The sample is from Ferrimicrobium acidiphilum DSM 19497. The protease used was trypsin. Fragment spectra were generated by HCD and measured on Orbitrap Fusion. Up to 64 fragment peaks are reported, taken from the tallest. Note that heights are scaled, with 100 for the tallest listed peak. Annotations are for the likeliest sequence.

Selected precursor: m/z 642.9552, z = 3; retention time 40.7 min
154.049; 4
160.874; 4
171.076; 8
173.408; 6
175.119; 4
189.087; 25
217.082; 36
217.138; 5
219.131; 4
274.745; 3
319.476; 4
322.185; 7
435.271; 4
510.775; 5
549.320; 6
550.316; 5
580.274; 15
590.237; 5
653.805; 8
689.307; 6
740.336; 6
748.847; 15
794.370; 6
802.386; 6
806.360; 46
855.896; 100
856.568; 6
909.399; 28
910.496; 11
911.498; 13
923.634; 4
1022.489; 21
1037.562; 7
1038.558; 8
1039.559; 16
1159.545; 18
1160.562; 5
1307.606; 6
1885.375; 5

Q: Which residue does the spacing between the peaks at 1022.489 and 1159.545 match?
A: A gap of 137.056 fits histidine (H), residue mass 137.059.

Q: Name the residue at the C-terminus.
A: The residue is arginine (R).

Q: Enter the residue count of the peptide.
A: It has 15 residues.

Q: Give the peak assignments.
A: 175.119 -> y1; 435.271 -> y3; 794.370 -> y6; 909.399 -> y7; 1022.489 -> y8; 1159.545 -> y9; 580.274 -> y9++; 653.805 -> y10++; 748.847 -> y11++; 806.360 -> y12++; 855.896 -> y13++; 217.082 -> b2; 740.336 -> y11-NH3++; 189.087 -> a2; 590.237 -> internal DW(+3.99)FH

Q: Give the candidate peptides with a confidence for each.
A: SEVDW(+3.99)FHIDDEDFLR
Chance of being right: 90%